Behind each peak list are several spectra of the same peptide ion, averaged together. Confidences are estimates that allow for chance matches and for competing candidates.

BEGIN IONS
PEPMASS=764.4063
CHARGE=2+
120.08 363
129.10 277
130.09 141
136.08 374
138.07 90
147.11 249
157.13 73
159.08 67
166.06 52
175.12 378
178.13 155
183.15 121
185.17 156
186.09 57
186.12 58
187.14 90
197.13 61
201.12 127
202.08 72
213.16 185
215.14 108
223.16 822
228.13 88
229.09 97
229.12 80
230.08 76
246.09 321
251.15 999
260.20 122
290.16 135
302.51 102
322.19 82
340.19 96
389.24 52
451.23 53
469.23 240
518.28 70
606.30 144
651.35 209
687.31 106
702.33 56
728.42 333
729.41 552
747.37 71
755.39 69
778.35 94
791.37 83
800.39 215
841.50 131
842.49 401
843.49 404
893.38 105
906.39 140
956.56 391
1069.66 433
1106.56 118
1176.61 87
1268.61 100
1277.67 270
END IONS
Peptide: HLTGYDLPLEELK, probability 99%
Mods: none; Elemental formula: C70H110N16O22; Theoretical neutral mass: 1526.7981 Da; Intensity explained: 47%; Bond coverage: 8 of 12; Protein's organism: Escherichia coli
Fragment ions: y1 147.11, y2 260.20, y3 389.24, y4 518.28, y6 728.42, y7 841.50, y10 1176.61, y11 1277.67, b2 251.15, b6 687.31, b7 800.39, b11 1268.61, y1-H2O 129.10, y1-NH3 130.09, a2 223.16, internal TG 159.08, internal LT-CO 187.14, internal LT-H2O 197.13, internal DL-CO 201.12, internal LT 215.14, internal DL 229.12, internal PLE 340.19, internal PLEE 469.23, Y immonium 136.08

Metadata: Biological source: Escherichia coli. Fragmentation mode: HCD.